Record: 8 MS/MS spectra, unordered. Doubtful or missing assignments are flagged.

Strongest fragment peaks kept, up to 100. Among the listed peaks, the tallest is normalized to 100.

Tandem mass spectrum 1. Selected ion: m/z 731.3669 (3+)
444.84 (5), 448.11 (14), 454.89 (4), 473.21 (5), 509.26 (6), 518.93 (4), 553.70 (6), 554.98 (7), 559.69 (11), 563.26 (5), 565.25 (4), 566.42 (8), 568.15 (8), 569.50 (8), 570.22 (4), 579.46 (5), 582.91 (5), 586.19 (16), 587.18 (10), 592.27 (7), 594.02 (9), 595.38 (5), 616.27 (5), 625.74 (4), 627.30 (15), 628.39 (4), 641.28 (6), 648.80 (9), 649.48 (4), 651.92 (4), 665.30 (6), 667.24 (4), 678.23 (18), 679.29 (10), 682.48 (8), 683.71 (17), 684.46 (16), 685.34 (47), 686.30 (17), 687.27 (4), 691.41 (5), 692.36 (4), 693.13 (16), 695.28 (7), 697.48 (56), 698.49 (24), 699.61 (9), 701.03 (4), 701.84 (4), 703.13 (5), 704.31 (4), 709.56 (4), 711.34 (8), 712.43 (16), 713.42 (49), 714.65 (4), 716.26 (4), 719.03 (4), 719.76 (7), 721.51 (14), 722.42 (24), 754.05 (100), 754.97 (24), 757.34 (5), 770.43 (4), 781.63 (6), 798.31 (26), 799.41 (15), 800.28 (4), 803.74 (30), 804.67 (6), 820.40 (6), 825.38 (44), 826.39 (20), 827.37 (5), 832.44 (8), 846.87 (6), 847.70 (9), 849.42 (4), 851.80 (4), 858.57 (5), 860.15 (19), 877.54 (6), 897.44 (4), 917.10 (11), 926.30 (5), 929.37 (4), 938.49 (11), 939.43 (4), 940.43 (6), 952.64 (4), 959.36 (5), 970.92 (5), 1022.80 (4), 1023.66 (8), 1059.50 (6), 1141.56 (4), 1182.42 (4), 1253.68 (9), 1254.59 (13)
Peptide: DEDLLVLPTDAALFDDPGFK as its M+1 isotope, 99%
Monoisotopic mass: 2190.0732 Da
Explained intensity: 48%
Bond coverage: 11 of 19
Ions assigned: 754.05 y14²⁺, 697.48 y13²⁺, 685.34 b6, 825.38 y7, 803.74 y15²⁺, 798.31 b7, 826.39 y7 M+1, 860.15 y16²⁺, 678.23 y6, 683.71 b13²⁺, 686.30 b6 M+1, 586.19 b5, 799.41 b7 M+1, 627.30 b12²⁺, 448.11 y4, 938.49 y8, 679.29 y6 M+1, 1253.68 b12, 648.80 y12²⁺, 568.15 b5-H2O, 473.21 b4, 563.26 y5, 939.43 y8 M+1, 1182.42 b11

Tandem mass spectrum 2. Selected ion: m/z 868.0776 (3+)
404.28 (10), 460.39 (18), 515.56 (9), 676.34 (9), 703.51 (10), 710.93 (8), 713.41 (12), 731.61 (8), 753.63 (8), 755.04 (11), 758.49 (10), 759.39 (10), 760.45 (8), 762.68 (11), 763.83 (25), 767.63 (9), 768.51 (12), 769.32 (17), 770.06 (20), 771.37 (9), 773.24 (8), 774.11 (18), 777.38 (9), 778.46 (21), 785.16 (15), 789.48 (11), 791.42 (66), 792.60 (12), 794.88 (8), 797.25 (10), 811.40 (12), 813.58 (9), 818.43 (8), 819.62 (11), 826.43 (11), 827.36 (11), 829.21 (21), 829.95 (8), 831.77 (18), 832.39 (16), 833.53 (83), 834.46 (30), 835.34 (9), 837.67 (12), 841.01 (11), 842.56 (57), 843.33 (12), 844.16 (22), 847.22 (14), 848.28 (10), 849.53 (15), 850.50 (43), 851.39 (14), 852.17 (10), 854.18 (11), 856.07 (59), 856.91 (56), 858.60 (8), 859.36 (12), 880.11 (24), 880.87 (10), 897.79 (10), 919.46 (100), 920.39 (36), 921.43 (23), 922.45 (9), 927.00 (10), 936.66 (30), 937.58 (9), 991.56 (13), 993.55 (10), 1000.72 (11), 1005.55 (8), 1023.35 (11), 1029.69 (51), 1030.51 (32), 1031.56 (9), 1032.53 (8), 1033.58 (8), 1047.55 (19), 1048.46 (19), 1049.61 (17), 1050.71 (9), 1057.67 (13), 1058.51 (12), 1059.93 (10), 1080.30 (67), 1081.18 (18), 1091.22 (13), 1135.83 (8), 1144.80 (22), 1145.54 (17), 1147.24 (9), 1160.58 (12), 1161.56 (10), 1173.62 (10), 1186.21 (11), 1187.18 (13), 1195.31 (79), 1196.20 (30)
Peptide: VNTETGEIGGVFESIQPSDTDLGSK with a sodium ion in place of a proton (+21.982 Da) (unlocalised), 90%
Ions assigned: 919.46 y9, 833.53 b16-H2O²⁺, 1195.31 y23²⁺, 1080.30 y21²⁺, 842.56 b16²⁺, 1029.69 y20²⁺, 920.39 y9 M+1, 936.66 y18²⁺, 880.11 y17²⁺, 1144.80 y22²⁺, 778.46 b15²⁺, 1047.55 y10, 1057.67 b11, 1160.58 y11, 826.43 b8-H2O, 1161.56 y11 M+1, 404.28 y4, 1033.58 b20-H2O²⁺

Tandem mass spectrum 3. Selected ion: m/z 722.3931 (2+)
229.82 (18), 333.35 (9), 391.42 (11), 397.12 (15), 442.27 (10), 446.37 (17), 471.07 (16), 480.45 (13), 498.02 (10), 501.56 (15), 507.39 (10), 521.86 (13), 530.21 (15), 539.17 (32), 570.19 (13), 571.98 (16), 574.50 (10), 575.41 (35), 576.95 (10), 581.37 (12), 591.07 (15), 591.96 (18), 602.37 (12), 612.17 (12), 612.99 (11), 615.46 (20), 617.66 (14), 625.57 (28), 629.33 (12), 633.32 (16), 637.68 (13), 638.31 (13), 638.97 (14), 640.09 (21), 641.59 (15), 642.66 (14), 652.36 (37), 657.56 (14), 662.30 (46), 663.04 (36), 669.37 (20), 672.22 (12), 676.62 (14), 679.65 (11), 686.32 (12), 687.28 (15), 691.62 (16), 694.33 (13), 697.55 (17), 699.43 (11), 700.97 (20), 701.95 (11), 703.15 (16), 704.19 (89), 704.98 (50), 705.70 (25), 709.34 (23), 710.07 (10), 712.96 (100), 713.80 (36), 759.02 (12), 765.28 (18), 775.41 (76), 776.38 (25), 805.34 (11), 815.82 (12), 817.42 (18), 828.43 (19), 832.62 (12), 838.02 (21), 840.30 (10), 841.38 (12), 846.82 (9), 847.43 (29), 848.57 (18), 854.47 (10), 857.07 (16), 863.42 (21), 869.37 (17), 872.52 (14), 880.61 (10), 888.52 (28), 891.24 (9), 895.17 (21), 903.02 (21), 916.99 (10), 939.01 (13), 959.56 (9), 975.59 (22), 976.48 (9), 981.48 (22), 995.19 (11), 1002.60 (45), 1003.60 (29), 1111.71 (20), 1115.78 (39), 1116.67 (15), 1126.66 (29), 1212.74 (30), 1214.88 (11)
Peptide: NN[Deamidated]VINILSEITGR, 70%; else N[Deamidated]NVINILSEITGR, 30%
Localization is not certain.
Ions assigned for the leading candidate: 712.96 precursor-H2O²⁺, 775.41 y7, 662.30 y6, 1002.60 y9, 1115.78 y10, 652.36 b6-NH3, 575.41 y5, 539.17 b5-NH3, 1212.74 b11, 1003.60 y9 M+1, 888.52 y8, 776.38 y7 M+1, 981.48 b9-NH3, 669.37 b6, 1111.71 b10, 869.37 b8, 446.37 y4, 1116.67 y10 M+1, 1214.88 y11, 442.27 b4, 333.35 y3

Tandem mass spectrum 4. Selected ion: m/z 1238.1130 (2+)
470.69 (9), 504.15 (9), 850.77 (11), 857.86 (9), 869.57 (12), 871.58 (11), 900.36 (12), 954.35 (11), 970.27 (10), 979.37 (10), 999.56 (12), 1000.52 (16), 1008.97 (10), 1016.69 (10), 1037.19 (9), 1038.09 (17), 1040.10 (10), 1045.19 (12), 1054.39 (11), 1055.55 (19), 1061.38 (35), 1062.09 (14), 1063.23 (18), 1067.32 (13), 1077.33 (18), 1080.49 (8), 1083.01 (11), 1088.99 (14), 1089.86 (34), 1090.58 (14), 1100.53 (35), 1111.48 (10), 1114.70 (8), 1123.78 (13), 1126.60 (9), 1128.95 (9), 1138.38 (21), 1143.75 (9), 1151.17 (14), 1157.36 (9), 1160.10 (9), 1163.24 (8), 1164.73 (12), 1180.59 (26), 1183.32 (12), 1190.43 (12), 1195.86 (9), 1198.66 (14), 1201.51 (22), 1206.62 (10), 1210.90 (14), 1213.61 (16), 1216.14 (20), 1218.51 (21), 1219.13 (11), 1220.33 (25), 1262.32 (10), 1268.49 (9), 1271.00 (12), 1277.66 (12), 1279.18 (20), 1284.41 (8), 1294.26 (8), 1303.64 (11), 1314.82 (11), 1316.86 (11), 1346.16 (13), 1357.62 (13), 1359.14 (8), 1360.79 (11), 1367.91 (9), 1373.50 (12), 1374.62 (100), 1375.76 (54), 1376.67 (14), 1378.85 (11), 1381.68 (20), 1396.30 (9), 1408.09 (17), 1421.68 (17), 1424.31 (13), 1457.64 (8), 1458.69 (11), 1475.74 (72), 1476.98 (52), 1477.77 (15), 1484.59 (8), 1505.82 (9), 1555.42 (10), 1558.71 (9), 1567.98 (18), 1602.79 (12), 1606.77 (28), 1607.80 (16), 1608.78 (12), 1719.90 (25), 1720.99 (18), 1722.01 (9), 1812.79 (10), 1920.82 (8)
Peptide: EVLVDQALMTPAEENESNPLFK as its M+1 isotope, 90%
Monoisotopic mass: 2473.2047 Da
Explained intensity: 29%
Bond coverage: 7 of 21
Ions assigned: 1374.62 y12, 1475.74 y13, 1375.76 y12 M+1, 1100.53 b10, 1606.77 y14, 1180.59 b11-NH3, 1719.90 y15, 1720.99 y15 M+1, 1607.80 y14 M+1, 1357.62 y12-NH3, 1123.78 y20²⁺, 1277.66 y11, 999.56 b9, 1458.69 y13-NH3, 1206.62 y10, 1457.64 y13-H2O, 1114.70 y20-H2O²⁺

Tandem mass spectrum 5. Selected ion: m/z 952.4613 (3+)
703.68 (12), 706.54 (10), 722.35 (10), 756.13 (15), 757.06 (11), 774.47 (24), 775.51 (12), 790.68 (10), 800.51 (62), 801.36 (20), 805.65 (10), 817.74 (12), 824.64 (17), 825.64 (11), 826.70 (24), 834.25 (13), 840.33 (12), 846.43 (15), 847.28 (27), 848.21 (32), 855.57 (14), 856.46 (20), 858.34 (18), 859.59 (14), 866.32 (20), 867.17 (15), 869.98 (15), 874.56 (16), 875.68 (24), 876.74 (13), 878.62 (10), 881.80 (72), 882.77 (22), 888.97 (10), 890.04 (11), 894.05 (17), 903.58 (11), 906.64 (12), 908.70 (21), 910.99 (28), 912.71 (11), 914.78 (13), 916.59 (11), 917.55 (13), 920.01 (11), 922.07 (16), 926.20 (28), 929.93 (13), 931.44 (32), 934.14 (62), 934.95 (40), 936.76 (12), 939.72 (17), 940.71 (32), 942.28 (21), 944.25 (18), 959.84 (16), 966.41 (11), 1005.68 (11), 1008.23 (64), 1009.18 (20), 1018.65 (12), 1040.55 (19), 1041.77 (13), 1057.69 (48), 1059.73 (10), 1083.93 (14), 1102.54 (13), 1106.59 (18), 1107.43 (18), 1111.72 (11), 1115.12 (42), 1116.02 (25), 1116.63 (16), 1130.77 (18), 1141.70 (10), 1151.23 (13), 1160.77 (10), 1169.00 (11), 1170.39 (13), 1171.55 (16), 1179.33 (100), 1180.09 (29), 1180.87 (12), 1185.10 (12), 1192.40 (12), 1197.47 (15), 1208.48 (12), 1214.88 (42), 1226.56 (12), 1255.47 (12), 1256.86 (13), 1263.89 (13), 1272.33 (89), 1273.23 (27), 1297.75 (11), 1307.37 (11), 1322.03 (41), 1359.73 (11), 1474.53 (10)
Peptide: VLVDAGADVDGQDPDGLTPLHMATGYAR as its M+1 isotope, 75%
Ions assigned: 1179.33 y23²⁺, 1272.33 y25²⁺, 881.80 y26³⁺, 1008.23 y19²⁺, 800.51 y15²⁺, 1057.69 y20²⁺, 1115.12 y21²⁺, 1214.88 y24²⁺, 1322.03 y26²⁺, 1116.63 y10, 922.07 y17²⁺, 869.98 b18²⁺, 1255.47 b13, 840.33 b9

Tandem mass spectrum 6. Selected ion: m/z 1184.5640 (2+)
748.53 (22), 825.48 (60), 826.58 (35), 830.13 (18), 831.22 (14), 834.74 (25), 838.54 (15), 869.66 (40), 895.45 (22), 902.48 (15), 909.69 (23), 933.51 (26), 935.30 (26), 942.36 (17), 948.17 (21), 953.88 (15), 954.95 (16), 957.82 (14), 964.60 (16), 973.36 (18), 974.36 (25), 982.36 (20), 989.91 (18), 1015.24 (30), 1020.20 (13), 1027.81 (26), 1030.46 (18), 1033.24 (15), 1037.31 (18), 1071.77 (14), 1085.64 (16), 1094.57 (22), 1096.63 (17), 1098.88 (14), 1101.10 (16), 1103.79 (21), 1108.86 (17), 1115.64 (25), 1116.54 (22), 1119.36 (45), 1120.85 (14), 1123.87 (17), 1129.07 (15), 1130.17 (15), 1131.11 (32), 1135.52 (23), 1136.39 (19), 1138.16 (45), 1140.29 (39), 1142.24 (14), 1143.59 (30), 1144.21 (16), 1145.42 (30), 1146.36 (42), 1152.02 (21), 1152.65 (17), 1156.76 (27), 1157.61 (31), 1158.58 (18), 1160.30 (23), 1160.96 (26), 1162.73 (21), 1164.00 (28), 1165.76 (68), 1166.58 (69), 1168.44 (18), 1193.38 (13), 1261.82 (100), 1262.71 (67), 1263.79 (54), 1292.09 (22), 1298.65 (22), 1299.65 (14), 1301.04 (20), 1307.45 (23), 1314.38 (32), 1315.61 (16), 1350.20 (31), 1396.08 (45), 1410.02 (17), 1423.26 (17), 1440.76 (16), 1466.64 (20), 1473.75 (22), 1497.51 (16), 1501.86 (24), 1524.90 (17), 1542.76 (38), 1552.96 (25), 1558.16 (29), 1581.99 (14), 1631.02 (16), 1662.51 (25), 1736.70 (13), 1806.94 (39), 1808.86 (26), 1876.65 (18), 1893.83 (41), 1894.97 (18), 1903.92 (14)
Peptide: FNIVSPGADMSIYFPYTETSK as its M+1 isotope, 75%
Ions assigned: 825.48 y7, 1119.36 b11, 1893.83 y17, 1806.94 y16, 1542.76 b14, 826.58 y7 M+1, 1135.52 y9, 1466.64 y12, 1136.39 y9 M+1, 1894.97 y17 M+1, 1903.92 b17

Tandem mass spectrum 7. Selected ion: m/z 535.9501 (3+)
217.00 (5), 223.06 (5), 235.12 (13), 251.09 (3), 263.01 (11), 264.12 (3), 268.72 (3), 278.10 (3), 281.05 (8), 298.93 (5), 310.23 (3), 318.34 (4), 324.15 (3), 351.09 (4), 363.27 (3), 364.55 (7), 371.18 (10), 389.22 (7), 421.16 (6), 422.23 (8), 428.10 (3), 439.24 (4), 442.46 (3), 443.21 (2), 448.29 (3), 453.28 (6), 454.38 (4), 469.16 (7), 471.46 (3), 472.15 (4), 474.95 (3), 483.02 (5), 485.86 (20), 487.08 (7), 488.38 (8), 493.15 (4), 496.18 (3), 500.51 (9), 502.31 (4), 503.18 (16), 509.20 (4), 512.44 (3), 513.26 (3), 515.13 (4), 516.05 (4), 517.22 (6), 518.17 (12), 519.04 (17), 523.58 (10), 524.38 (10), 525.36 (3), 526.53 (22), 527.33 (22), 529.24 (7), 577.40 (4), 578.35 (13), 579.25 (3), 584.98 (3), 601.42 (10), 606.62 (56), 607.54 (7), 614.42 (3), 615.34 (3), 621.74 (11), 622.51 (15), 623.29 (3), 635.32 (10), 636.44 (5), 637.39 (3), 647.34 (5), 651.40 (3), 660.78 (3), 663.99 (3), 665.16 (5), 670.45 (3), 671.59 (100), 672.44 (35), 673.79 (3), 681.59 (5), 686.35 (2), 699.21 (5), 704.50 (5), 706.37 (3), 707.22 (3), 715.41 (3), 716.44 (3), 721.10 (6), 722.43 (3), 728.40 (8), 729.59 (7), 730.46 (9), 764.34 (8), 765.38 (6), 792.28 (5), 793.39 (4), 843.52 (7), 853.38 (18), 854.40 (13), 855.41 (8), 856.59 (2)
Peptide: KGPAPYNLEVPEYK as its M+1 isotope, 98%
Monoisotopic mass: 1603.8246 Da
Explained intensity: 12%
Bond coverage: 5 of 13
Ions assigned: 526.53 b10-H2O²⁺, 485.86 b9²⁺, 518.17 y4-H2O, 635.32 y5, 764.34 y6, 422.23 y3-NH3, 728.40 b7, 636.44 y5 M+1, 310.23 y2, 614.42 b6

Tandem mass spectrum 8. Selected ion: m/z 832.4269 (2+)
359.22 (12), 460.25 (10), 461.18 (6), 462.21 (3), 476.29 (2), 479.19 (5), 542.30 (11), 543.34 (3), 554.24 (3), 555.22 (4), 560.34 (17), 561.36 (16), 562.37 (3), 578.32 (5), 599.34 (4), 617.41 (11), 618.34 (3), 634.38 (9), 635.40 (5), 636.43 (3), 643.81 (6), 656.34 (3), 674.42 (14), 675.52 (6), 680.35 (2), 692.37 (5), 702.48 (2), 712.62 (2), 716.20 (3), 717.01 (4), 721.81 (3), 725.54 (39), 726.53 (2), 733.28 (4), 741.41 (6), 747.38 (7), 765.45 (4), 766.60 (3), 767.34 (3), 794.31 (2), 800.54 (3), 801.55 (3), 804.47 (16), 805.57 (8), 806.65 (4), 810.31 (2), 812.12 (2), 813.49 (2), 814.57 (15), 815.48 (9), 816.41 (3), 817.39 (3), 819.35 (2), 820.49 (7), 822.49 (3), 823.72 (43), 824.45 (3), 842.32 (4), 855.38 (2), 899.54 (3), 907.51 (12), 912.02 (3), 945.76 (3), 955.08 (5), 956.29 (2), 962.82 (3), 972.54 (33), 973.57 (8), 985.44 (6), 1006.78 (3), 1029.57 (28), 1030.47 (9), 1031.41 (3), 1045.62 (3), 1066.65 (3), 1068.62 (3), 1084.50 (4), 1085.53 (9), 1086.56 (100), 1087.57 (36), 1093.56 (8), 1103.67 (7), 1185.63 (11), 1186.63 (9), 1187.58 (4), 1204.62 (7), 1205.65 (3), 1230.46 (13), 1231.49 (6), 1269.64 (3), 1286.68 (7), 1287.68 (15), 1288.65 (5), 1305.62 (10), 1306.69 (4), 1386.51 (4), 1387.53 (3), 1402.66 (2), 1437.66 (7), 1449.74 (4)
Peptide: TIYTVGGPAGWTTPSR, 99%
Monoisotopic mass: 1662.8366 Da
Explained intensity: 65%
Bond coverage: 12 of 15
Cleavage: one end was not made by the enzyme
Ions assigned: 1086.56 y11, 823.72 precursor-H2O²⁺, 725.54 y14²⁺, 1087.57 y11 M+1, 972.54 y9, 1029.57 y10, 560.34 b5-H2O, 804.47 y7, 561.36 y5, 1287.68 b13-H2O, 674.42 b7-H2O, 359.22 y3, 617.41 b6-H2O, 1185.63 y12, 1305.62 b13, 460.25 y4, 1030.47 y10 M+1, 1085.53 b11-H2O, 973.57 y9 M+1, 805.57 y7 M+1, 1103.67 b11, 1286.68 y13, 1204.62 b12, 747.38 y6, 675.52 b7-H2O M+1, 578.32 b5, 692.37 b7, 479.19 b4, 1288.65 b13-H2O M+1, 1306.69 b13 M+1, 1449.74 y14, 1068.62 y11-H2O, 899.54 b10-H2O, 1205.65 b12 M+1, 1269.64 y13-NH3, 562.37 y5 M+1, 1402.66 b14

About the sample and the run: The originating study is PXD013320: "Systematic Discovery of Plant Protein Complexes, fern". The sample was prepared from Ceratopteris richardii. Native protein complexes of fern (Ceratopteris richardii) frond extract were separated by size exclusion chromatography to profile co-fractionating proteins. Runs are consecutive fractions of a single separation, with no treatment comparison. The protease used was trypsin. Acquisition instrument: Orbitrap Fusion. MS2 resolution: low (0.5 m/z tolerance).